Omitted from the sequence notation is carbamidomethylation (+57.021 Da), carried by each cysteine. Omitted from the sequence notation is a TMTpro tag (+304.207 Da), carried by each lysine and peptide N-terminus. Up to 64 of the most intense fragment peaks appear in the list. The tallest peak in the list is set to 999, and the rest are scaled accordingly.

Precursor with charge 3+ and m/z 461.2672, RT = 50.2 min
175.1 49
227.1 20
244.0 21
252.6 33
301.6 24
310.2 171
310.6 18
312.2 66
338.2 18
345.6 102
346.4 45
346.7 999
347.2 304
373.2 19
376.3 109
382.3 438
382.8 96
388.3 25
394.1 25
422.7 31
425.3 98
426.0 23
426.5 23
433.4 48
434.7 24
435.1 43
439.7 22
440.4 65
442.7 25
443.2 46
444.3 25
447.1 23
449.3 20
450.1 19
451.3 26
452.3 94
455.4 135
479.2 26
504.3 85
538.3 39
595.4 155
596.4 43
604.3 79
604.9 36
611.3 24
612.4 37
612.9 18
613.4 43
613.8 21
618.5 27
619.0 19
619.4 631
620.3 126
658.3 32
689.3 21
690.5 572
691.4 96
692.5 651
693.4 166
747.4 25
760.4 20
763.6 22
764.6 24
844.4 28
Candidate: AQDAPGLLHR [0.99]
Molecular formula: C54[13C]7H101N17[15N]2O17
Error: -0.0 ppm
Bond coverage: 9 of 9
Protein match: Bifunctional uridylyltransferase/uridylyl-removing enzyme (glnD, A0A291QGY9)
Location: 760-769
Protein's organism: Streptomyces formicae
Neutral mass: 1380.780 Da
Residues the ladder does not order: none
Assignments: 175.1 [y1], 310.2 [b3 2+], 312.2 [y2], 345.6 [b4 2+], 346.7 [y6 2+], 376.3 [b1], 382.3 [y7 2+], 425.3 [y3], 455.4 [prec-H2O 3+], 504.3 [b2], 538.3 [y4], 595.4 [y5], 596.4 [y5 iso1], 604.3 [b9 2+], 619.4 [b3], 620.3 [b3 iso1], 690.5 [b4], 691.4 [b4 iso1], 692.5 [y6], 693.4 [y6 iso1], 763.6 [y7], 844.4 [b6]

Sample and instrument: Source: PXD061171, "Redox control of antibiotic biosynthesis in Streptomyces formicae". In terms of species, the sample is from Streptomyces formicae. The digest was prepared with trypsin. The measurements used Orbitrap Eclipse as the mass spectrometer and CID for fragmentation. Fragment masses are of low resolution, good to about 0.5 m/z.